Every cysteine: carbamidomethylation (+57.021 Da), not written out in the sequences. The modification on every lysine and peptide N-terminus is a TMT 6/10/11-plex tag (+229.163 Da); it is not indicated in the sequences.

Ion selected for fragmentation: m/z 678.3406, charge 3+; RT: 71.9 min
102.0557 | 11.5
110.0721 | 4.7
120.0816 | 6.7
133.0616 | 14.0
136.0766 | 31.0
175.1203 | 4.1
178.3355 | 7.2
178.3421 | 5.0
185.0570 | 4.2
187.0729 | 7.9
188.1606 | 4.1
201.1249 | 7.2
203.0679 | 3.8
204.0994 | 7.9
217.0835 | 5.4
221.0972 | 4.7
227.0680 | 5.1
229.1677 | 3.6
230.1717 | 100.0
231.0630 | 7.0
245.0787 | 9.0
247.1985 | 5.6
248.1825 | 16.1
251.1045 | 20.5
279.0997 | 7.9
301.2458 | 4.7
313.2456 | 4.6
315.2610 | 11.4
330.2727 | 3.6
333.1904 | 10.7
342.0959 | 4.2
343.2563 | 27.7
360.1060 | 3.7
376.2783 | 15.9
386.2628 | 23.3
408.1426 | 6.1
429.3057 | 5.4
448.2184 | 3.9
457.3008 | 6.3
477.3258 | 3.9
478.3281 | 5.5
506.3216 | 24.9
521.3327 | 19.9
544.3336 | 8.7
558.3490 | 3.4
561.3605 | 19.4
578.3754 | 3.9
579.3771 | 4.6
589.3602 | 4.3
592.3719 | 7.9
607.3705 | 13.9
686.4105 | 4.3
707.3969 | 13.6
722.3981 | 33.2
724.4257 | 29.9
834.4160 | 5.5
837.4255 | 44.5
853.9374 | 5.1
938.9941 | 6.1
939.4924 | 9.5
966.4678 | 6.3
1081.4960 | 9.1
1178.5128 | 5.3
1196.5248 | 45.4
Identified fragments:
y1 +N 133.0616
y2 +A 204.0994
y3 +K 561.3605
y4 +Y 724.4257
b1 +L 343.2563
b2 +Y 506.3216
b3 +T 607.3705
b4 +D 722.3981
b5 +D 837.4255
b6 +E 966.4678
b7 +D 1081.4960
b8 +D 1196.5248
y2-NH3 187.0729
y3-NH3 544.3336
y4-NH3 707.3969
b3-H2O 589.3602
b8-H2O 1178.5128
a1 315.2610
a2 478.3281
a3 579.3771
internal DD-CO 203.0679
internal TD 217.0835
internal DE-H2O 227.0680
internal DD 231.0630
internal DE 245.0787
internal DDE-H2O 342.0959
internal DDE 360.1060
internal KA 429.3057
internal YK 521.3327
internal YKA 592.3719
Imm-E 102.0557
Imm-Y 136.0766
tag ion 230.1717
Call: LYTDDEDDIYKAN
Estimated confidence: confident, 99%
Formula: C84[13C]8H139N17[15N]2O32; Precursor mass error: -2.1 ppm; Explained intensity: 71%; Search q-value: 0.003; Organism: Homo sapiens; Specificity: one end was not made by the enzyme; Order not shown by the fragments: none

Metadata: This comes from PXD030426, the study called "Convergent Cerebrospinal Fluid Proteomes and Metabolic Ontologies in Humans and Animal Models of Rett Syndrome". Species in the dataset: Homo sapiens and Rattus norvegicus. Peptides were generated by digestion with trypsin. Instrument and fragmentation method: Orbitrap Fusion Lumos, HCD.